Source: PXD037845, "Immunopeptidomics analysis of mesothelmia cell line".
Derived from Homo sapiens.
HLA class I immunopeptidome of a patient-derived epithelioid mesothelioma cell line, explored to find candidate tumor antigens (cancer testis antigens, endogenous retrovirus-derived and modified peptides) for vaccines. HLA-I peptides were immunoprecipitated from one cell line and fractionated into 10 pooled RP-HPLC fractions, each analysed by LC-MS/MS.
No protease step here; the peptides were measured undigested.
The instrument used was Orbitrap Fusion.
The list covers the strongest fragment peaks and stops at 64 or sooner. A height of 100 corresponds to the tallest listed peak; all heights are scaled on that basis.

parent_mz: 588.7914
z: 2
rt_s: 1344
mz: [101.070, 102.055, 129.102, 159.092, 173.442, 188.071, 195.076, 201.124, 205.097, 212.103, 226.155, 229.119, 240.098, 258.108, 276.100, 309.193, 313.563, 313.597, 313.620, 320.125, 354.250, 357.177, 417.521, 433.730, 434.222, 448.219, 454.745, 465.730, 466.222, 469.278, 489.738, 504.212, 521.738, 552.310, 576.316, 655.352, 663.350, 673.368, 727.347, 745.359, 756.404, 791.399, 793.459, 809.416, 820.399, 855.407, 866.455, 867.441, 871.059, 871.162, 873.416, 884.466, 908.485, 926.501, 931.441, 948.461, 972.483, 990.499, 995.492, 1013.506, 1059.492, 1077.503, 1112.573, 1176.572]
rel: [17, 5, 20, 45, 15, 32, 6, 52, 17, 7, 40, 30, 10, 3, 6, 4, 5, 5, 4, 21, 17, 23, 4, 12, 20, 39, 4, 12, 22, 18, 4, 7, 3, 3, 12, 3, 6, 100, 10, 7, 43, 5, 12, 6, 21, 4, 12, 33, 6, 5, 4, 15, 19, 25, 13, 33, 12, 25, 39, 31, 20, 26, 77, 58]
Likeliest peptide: VEQM[Oxidation]PKKDW
How sure: 0.99
Competing matches: none close
Mods: oxidation on M4; Calculated mass: 1175.5645 Da; Precursor mass error: +3.2 ppm; Matched intensity: 66%; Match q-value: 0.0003; Measured neutral mass: 1175.568 Da; Stretches of unproven order: none
Peak labels: 205.097 = y_1, 320.125 = y_2, 448.219 = y_3, 576.316 = y_4, 673.368 = y_5, 820.399 = y_6, 948.461 = y_7, 1077.503 = y_8, 229.119 = b_2, 357.177 = b_3, 504.212 = b_4, 972.483 = b_8, 655.352 = y_5-H2O, 756.404 = y_6-CH4SO, 884.466 = y_7-CH4SO, 931.441 = y_7-NH3, 465.730 = y_7-H2O^2, 466.222 = y_7-NH3^2, 1013.506 = y_8-CH4SO, 1059.492 = y_8-H2O, 793.459 = b_7-CH4SO, 908.485 = b_8-CH4SO, 201.124 = a_2, 1176.572 = precursor, 226.155 = PK internal, 240.098 = EQ-H2O internal, 258.108 = EQ internal, 276.100 = QM[Oxidation] internal, 354.250 = PKK internal, 469.278 = PKKD internal, 101.070 = Q immonium, 102.055 = E immonium, 159.092 = W immonium